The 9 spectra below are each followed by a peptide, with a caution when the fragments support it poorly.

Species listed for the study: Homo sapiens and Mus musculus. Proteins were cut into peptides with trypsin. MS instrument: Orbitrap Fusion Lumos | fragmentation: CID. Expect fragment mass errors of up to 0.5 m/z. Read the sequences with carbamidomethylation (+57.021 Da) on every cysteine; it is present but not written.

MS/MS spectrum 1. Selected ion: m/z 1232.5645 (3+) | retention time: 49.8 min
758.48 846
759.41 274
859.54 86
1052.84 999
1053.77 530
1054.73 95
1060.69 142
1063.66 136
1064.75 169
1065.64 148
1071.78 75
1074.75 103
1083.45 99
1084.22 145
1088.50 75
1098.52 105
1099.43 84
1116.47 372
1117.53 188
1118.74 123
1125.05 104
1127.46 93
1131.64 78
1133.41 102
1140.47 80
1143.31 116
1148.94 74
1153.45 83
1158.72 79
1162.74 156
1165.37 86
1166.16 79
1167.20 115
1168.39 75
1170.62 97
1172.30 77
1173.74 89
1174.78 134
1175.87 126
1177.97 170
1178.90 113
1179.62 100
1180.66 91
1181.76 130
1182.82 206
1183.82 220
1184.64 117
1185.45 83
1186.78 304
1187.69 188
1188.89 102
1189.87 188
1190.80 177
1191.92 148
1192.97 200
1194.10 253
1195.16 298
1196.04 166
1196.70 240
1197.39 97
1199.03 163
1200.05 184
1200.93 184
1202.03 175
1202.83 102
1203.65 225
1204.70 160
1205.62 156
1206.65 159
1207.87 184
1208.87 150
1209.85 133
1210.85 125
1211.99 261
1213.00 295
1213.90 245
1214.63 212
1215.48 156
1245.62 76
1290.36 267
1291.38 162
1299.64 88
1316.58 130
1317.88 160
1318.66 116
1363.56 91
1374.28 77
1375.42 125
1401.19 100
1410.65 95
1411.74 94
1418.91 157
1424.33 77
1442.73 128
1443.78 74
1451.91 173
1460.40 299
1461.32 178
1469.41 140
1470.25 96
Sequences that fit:
  GQPGNAYDGAGQPSAAYLSMSQGAVANANSTPPPYER with an M+1 precursor - leaning
Peak assignments: {"y6": 758.48, "y7": 859.54, "y9": 1060.69, "y10": 1131.64, "y11": 1245.62, "y12": 1316.58, "y22^2+": 1162.74, "y25^2+": 1290.36, "b12": 1116.47, "b16": 1442.73, "b24^2+": 1140.47, "b29^2+": 1375.42, "b31^2+": 1469.41, "a12": 1088.50, "y6 13C": 759.41, "b12 13C": 1117.53, "b16 13C": 1443.78}

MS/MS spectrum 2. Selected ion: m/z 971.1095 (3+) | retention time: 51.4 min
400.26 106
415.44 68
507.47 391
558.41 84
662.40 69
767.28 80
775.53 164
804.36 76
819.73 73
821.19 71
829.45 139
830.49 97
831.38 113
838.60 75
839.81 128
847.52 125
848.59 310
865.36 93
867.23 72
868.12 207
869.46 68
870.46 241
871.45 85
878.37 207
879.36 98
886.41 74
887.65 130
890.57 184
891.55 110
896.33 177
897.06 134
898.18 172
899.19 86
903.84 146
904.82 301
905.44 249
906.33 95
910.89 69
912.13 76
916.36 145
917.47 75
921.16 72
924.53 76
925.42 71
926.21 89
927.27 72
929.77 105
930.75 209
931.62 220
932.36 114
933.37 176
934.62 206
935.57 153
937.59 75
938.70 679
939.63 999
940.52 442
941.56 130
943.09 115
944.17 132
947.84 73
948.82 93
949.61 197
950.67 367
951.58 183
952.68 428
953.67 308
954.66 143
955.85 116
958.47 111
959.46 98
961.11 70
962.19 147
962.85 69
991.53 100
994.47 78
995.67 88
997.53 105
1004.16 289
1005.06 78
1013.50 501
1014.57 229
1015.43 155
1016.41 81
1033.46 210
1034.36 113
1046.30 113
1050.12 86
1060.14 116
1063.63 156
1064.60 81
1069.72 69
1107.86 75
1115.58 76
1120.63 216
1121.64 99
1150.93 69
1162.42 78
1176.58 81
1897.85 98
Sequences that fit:
  TISIDENMEPSPTGDFYPSPSSPAAGSR with an M+1 precursor - fairly confident
Calculated mass: 2909.3025 Da
Intensity explained: 27%
Bonds covered: 10 of 27
Peak assignments: {"y6": 558.41, "y9": 829.45, "y10": 916.36, "y11": 1013.50, "y11^2+": 507.47, "y12": 1176.58, "y13^2+": 662.40, "y17^2+": 847.52, "y19^2+": 939.63, "y20^2+": 1004.16, "y21^2+": 1069.72, "b9": 1033.46, "b16^2+": 868.12, "b17": 1897.85, "b17^2+": 949.61, "y17-H2O^2+": 838.60, "b8-H2O": 886.41, "y10 13C": 917.47, "y11 13C": 1014.57, "b9 13C": 1034.36}

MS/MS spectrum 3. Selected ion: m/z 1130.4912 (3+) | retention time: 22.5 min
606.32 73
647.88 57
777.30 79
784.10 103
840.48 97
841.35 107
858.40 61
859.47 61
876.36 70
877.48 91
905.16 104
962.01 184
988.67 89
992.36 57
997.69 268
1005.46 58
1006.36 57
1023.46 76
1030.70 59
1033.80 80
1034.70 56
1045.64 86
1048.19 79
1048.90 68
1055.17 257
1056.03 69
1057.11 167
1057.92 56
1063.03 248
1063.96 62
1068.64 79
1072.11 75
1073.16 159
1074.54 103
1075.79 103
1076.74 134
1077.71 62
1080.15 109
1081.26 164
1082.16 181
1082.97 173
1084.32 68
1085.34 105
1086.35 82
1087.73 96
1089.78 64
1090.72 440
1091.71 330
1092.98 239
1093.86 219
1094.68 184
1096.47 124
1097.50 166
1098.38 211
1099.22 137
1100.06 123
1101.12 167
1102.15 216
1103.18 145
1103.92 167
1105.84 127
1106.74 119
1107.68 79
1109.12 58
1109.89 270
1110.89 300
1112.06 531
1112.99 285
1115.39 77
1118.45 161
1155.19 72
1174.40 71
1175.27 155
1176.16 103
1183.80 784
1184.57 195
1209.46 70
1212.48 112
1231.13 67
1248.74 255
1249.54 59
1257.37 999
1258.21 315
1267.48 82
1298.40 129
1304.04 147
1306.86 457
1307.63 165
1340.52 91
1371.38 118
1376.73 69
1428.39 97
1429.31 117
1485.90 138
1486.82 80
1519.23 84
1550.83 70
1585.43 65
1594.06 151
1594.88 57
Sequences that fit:
  TTSEDNEVFGEADANQNN[+0.9840]GTSSQDTAVTDSKR - tentative
  TTSEDNEVFGEADANQNNGTSSQDTAVTDSKR with an M+1 precursor - doubtful
  TTSEDNEVFGEADANQN[+0.9840]NGTSSQDTAVTDSKR - doubtful
  TTSEDNEVFGEADAN[+0.9840]QNNGTSSQDTAVTDSKR - doubtful
Peak assignments under the best match: {"y5": 606.32, "y8": 877.48, "y9": 992.36, "y12^2+": 647.88, "y16^2+": 841.35, "y21^2+": 1090.72, "y23^2+": 1183.80, "y25^2+": 1306.86, "y30^2+": 1594.06, "b7": 777.30, "b8": 876.36, "b9": 1023.46, "b11": 1209.46, "b8-H2O": 858.40, "b9-H2O": 1005.46, "b24^2+ or y24^2+": 1257.37}

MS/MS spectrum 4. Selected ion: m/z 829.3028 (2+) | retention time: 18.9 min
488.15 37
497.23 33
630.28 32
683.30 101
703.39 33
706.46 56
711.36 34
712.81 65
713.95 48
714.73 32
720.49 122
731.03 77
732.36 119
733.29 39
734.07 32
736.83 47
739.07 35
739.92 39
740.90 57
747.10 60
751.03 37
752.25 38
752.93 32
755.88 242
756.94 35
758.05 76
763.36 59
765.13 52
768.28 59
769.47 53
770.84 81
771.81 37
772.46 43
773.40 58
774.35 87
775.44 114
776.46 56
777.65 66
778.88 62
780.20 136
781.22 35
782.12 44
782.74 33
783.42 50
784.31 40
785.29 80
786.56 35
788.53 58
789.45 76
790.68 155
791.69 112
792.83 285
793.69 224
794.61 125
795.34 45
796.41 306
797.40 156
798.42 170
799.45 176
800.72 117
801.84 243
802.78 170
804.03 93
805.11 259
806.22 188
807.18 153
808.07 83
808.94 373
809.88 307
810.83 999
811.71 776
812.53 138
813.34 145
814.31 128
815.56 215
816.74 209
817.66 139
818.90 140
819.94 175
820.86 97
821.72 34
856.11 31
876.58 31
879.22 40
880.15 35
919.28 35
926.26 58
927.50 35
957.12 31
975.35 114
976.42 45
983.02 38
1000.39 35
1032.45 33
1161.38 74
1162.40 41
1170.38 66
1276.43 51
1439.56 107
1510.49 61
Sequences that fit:
  SVDGEDENEGEDYAE - fairly confident
Calculated mass: 1656.5911 Da
Precursor mass error: -0.0 ppm
Intensity explained: 9%
Bonds covered: 8 of 14
Peak assignments: {"y4": 497.23, "y6": 683.30, "y8": 926.26, "y10": 1170.38, "b5": 488.15, "b7": 732.36, "b9": 975.35, "b10": 1032.45, "b11": 1161.38, "b12": 1276.43, "b13": 1439.56, "b14": 1510.49, "b7 13C": 733.29, "b9 13C": 976.42, "b11 13C": 1162.40}

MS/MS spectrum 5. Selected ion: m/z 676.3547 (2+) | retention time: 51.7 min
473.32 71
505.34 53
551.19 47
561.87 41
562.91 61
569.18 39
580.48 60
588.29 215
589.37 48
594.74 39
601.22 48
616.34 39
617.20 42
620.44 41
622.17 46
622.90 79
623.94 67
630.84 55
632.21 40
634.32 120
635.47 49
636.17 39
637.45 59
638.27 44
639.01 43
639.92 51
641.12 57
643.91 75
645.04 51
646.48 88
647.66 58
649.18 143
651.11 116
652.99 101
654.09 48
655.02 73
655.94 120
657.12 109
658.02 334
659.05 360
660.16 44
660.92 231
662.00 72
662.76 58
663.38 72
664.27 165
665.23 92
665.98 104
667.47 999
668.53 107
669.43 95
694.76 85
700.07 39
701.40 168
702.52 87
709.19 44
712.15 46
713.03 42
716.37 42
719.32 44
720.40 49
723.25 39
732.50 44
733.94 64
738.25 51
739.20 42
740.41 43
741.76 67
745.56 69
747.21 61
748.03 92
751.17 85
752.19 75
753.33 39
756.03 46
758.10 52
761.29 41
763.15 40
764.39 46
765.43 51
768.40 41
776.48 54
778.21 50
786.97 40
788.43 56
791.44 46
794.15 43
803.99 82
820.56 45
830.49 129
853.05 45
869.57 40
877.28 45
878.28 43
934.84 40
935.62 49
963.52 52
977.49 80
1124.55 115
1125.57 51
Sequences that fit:
  QVFFELN[+0.9840]GQLR - fairly confident
Calculated mass: 1350.6932 Da
Precursor mass error: +1.2 ppm
Intensity explained: 27%
Bonds covered: 6 of 10
Peak assignments: {"y4": 473.32, "y5": 588.29, "y6": 701.40, "y7": 830.49, "y8": 977.49, "y9": 1124.55, "b6": 764.39, "b5-NH3": 634.32, "p-H2O^2+": 667.47, "y5 13C": 589.37, "b5-NH3 13C": 635.47, "y6 13C": 702.52, "y9 13C": 1125.57}

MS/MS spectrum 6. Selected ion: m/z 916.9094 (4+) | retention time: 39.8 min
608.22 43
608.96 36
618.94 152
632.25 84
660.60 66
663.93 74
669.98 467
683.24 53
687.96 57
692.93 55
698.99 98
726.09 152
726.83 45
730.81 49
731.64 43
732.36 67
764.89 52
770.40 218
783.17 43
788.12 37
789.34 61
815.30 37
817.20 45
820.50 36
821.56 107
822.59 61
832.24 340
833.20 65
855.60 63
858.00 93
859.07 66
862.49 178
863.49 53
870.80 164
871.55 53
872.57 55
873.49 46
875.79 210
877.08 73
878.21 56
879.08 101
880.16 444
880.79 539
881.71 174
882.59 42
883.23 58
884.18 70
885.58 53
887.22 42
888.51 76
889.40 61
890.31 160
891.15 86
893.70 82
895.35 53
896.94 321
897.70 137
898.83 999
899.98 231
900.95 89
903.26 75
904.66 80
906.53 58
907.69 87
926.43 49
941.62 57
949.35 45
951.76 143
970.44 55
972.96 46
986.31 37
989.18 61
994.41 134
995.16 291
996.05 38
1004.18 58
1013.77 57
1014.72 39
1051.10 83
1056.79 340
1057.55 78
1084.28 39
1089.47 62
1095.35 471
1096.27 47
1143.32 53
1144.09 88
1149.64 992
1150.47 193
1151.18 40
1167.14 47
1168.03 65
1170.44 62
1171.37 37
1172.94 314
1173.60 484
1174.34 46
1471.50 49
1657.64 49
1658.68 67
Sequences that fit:
  KPEENPASKFSSASKYAALSVDGEDENEGEDYAE with an M+1 precursor - fairly confident
Calculated mass: 3662.6020 Da
Intensity explained: 28%
Bonds covered: 12 of 33
Peak assignments: {"y6": 683.24, "y8": 926.43, "y10": 1170.44, "y13": 1471.50, "y15": 1657.64, "b18^3+": 632.25, "b19^2+": 1004.18, "b19^3+": 669.98, "b20^3+": 698.99, "b22^3+": 770.40, "b24^3+": 832.24, "b25^3+": 870.80, "b27^3+": 951.76, "b30^3+": 1056.79, "b32^3+": 1149.64, "b19-H2O^2+": 995.16, "y10 13C": 1171.37}

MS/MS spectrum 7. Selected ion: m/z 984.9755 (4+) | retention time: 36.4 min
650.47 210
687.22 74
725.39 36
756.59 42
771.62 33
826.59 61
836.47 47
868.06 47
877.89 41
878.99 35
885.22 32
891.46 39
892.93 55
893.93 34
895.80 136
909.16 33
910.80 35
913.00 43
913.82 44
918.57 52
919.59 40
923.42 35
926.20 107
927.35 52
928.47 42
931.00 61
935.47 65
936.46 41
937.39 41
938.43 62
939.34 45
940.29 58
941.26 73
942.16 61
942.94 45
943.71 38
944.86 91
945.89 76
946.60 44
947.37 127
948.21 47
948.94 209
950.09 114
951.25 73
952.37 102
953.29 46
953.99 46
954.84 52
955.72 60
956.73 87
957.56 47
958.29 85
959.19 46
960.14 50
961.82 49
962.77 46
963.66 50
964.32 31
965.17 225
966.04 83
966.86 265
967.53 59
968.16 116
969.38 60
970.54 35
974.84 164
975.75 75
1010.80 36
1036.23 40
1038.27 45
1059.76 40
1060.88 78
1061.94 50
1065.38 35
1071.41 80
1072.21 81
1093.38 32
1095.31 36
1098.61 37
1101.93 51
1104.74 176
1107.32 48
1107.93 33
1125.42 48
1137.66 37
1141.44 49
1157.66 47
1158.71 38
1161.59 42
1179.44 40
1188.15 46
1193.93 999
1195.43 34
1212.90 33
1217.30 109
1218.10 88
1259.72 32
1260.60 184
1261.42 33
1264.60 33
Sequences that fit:
  GTEAPAVVTEEEDDDEETAPPVIAPRPDHTKSIYTR with an M+1 precursor - tentative
Peak assignments: {"y16^2+": 926.20, "y17^2+": 974.84, "b8": 725.39, "y33^3+ or y10": 1217.30}

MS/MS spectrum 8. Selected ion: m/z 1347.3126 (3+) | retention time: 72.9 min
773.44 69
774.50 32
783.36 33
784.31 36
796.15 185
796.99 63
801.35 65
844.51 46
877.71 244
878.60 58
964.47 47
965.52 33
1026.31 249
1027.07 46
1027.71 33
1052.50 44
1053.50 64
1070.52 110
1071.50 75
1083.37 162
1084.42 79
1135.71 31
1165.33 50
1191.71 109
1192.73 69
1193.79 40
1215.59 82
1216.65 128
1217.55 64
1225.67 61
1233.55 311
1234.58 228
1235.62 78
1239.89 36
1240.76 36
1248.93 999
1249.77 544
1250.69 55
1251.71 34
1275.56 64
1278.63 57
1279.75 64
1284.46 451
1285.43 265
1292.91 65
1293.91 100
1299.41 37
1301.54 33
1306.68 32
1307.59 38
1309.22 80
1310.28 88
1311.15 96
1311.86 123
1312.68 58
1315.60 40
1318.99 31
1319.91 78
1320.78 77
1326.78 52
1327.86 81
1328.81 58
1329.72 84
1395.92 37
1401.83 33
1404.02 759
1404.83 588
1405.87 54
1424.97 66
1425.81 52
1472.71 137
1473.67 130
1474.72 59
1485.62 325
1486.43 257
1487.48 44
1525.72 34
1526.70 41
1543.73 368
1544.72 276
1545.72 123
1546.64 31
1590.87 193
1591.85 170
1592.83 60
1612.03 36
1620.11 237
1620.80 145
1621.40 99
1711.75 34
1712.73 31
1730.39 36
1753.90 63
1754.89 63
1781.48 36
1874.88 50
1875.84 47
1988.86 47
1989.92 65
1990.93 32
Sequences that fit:
  NMAYTGYPTAYPAAAPAYN[+0.9840]PSLYPTNSPSYAPATLLMK - tentative
  NMAYTGYPTAYPAAAPAYNPSLYPTN[+0.9840]SPSYAPATLLMK - doubtful
The fragments leave the site open.
Peak assignments under the best match: {"y8": 844.51, "y11": 1191.71, "y12": 1278.63, "y15": 1590.87, "y15^2+": 796.15, "y16": 1753.90, "y16^2+": 877.71, "y19^2+": 1026.31, "y20^2+": 1083.37, "y21^2+": 1165.33, "y23^2+": 1248.93, "y24^2+": 1284.46, "y27^2+": 1404.02, "y28^2+": 1485.62, "y31^2+": 1620.11, "y33^2+": 1730.39, "b7": 801.35, "b10": 1070.52, "b11": 1233.55, "b13": 1401.83, "b14": 1472.71, "b15": 1543.73, "b17": 1711.75, "b18": 1874.88, "b19": 1989.92, "b23^2+": 1225.67, "y25-H2O^2+": 1311.15, "b7-H2O": 783.36, "b7-NH3": 784.31, "b10-H2O": 1052.50, "b10-NH3": 1053.50, "b11-H2O": 1215.59, "b15-H2O": 1525.72, "b15-NH3": 1526.70, "b23-H2O^2+ or b11-NH3": 1216.65, "b10 13C": 1071.50, "y11 13C": 1192.73, "b11 13C": 1234.58, "b15 13C": 1544.72, "y15 13C": 1591.85, "b17 13C": 1712.73, "y16 13C": 1754.89, "b18 13C": 1875.84, "b19 13C": 1990.93}

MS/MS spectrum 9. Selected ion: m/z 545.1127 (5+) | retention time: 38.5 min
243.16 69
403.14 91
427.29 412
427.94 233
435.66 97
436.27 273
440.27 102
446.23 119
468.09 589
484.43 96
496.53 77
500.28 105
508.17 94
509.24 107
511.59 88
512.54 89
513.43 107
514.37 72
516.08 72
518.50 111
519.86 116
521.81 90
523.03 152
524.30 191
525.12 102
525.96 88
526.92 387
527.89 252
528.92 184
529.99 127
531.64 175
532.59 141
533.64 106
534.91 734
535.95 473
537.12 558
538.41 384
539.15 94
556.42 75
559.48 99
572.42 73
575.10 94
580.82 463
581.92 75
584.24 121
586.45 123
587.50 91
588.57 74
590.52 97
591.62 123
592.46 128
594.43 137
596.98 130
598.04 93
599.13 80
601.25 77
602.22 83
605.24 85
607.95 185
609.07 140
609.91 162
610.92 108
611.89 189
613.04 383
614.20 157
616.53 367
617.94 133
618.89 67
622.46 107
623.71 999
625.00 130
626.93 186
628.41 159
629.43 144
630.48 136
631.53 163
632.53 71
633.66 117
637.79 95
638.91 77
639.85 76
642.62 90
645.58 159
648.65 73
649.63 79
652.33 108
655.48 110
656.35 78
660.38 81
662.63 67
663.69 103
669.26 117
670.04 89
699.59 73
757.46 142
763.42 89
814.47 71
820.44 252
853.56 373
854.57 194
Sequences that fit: no reliable match